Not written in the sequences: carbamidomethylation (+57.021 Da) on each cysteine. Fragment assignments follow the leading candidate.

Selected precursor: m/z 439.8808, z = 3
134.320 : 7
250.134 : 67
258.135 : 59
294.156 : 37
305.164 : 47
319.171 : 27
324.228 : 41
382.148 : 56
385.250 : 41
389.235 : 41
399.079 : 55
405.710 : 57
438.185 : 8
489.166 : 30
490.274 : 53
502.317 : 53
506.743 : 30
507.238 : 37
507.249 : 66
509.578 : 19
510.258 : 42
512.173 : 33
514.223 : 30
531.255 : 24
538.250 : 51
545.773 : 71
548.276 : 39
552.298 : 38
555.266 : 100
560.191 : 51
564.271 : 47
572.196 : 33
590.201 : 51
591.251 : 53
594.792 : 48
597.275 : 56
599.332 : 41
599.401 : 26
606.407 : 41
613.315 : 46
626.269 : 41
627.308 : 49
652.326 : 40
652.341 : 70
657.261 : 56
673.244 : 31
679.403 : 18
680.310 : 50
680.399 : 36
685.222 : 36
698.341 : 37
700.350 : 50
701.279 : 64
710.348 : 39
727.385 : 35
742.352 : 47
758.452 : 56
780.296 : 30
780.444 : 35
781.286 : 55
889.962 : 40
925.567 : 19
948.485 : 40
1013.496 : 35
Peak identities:
m/z 510.258: y(4)
m/z 710.348: y(6) +EA
m/z 538.250: y(9)++ +TYT
m/z 594.792: y(10)++ +L
m/z 507.249: b(4)
m/z 564.271: y(5)-NH3
Call: ELTYTEATFDK
Probability: 90%
Modifications: none; Calculated mass: 1316.6136 Da; Precursor mass error: +5.3 ppm; Matched intensity: 11%; Backbone bonds with an ion: 5 of 10; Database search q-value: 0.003; Source protein: Cytosolic phospholipase A2 epsilon (PLA2G4E, Q3MJ16); Residues: 822-832; Taxon: Homo sapiens; Neutral mass: 1316.621 Da; Residues whose order the peaks leave open: T3-Y4, E6-A7, T8-K11

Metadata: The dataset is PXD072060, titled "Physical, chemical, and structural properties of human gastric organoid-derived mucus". Organisms in this study: Homo sapiens and Sus scrofa domesticus. The protease here was trypsin. Mass spectrometer used: Bruker Daltonics timsTOF series.